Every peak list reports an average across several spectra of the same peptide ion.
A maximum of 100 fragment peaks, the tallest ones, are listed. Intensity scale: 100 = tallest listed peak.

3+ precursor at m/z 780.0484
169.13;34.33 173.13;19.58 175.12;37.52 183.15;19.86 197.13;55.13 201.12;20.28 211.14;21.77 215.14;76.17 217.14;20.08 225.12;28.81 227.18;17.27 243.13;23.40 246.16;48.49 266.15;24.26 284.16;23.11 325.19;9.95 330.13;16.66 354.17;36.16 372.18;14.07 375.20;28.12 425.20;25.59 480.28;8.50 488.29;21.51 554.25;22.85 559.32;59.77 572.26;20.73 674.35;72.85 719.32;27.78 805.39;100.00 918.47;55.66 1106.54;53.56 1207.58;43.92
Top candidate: EIEAEFPVSITGM[Oxidation]LMDAIEAR
Match confidence: 85%
Lower-ranked matches: EIEAEFP[Oxidation]VSITGMLMDAIEAR 10%
PTMs: oxidation on M13; Molecular formula: C101H164N24O35S2; Backbone bonds with an ion: 12 of 20; Taxon: Escherichia coli; Order taken from the database: E1-I2, A4-E5, P7-M13
Ions assigned under the best match:
internal-PV-CO	169.13
internal-SI-CO	173.13
y1	175.12
internal-PV	197.13
internal-SI	201.12
a2	215.14
b2-H2O	225.12
b2	243.13
y2	246.16
internal-PVS-H2O	266.15
internal-PVS	284.16
internal-EAE	330.13
b3-H2O	354.17
b3	372.18
y3	375.20
b4-H2O	425.20
y4	488.29
b5-H2O	554.25
y5	559.32
b5	572.26
y6	674.35
b6	719.32
y7	805.39
y8	918.47

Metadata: The sample was obtained from Escherichia coli. The method of fragmentation was HCD.